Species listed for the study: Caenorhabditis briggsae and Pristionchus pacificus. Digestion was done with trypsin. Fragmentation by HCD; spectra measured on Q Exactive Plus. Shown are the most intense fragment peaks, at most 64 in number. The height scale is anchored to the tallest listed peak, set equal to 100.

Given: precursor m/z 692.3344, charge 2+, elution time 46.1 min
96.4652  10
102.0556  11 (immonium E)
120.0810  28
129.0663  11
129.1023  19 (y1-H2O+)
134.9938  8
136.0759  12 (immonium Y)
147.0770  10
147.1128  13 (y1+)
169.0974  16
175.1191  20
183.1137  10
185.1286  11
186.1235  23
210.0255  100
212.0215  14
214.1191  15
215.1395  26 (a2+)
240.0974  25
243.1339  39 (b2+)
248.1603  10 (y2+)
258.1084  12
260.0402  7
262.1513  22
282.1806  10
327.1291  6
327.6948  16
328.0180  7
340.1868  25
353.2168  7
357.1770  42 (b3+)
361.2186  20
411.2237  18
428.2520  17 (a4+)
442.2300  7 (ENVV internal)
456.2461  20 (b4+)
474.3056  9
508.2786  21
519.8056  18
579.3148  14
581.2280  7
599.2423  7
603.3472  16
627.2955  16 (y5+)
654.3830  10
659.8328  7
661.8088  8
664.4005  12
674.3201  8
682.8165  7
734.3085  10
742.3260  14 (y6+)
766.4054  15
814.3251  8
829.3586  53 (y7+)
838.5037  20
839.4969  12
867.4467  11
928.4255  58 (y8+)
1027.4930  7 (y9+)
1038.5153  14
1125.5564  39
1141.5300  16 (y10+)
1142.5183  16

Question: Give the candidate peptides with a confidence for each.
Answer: IENVVSDSYETK [98%]

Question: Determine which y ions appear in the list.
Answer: y1, y2, y5, y6, y7, y8, y9 and y10.

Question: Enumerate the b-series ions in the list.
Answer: b2, b3 and b4.

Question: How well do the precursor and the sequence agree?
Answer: The expected m/z is 692.3355, making the error -1.7 ppm.

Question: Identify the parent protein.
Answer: Lam-1 (WBGene00098403, A0A2A6CB13, Pristionchus pacificus), residues 92 to 103.